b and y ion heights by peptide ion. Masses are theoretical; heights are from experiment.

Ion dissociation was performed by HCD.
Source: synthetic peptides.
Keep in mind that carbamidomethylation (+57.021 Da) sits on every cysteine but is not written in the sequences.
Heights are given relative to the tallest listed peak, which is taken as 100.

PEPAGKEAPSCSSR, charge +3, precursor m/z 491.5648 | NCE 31
175.119	8	y1
227.103	39	b2
347.153	16	y6^2+
349.183	3	y3
539.751	4	y10^2+
575.269	23	y11^2+
623.796	100	y12^2+
688.317	11	y13^2+
693.298	25	y6
764.336	11	y7
893.378	13	y8
1078.495	5	y10

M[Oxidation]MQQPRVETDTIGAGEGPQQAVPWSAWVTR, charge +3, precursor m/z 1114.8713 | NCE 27
175.119	6	y1
276.167	5	y2
375.235	4	y3
501.761	5	y8^2+
561.314	5	y4
719.383	8	y6
752.350	3	b13^2+
763.399	5	y13^2+
791.910	4	y14^2+
1002.516	100	y8
1101.584	12	y9
1117.513	5	b9
1121.515	7	b21^2+
1172.621	37	y10
1232.540	4	b10
1300.680	7	y11
1333.588	5	b11
1446.672	7	b12
1503.693	3	b13
1525.791	3	y13
1574.730	9	b14
1760.794	5	b16

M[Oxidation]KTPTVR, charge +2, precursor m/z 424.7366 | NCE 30
175.119	28	y1
276.138	41	b2
377.185	12	b3
472.288	100	y4
573.336	91	y5
701.430	8	y6

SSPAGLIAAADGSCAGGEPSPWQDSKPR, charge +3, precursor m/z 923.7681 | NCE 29
175.071	6	b2
175.119	7	y1
272.172	31	y2
343.161	9	b4
400.183	5	b5
487.299	27	y4
507.262	22	y8^2+
513.267	15	b6
550.778	4	y9^2+
599.304	31	y10^2+
602.326	12	y5
626.351	7	b7
697.388	8	b8
720.847	4	y13^2+
730.384	5	y6
836.381	8	y15^2+
908.408	28	y17^2+
916.464	8	y7
965.921	19	y18^2+
1001.440	29	y19^2+
1013.516	29	y8
1036.958	36	y20^2+
1072.477	100	y21^2+
1100.548	6	y9
1129.019	45	y22^2+
1185.561	13	y23^2+
1197.601	67	y10
1214.072	25	y24^2+
1249.566	13	b26^2+
1249.590	13	y25^2+
1298.116	8	y26^2+
1383.665	8	y12
1440.687	12	y13

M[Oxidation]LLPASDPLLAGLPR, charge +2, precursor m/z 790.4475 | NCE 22
261.127	32	b2
272.172	5	y2
374.211	66	b3
442.277	4	y4
513.314	6	y5
603.846	23	y12^2+
629.333	3	b6
660.388	14	y13^2+
744.360	7	b7
836.535	19	y8
951.562	4	y9
1038.594	5	y10
1067.581	4	b10
1206.684	100	y12
1319.768	7	y13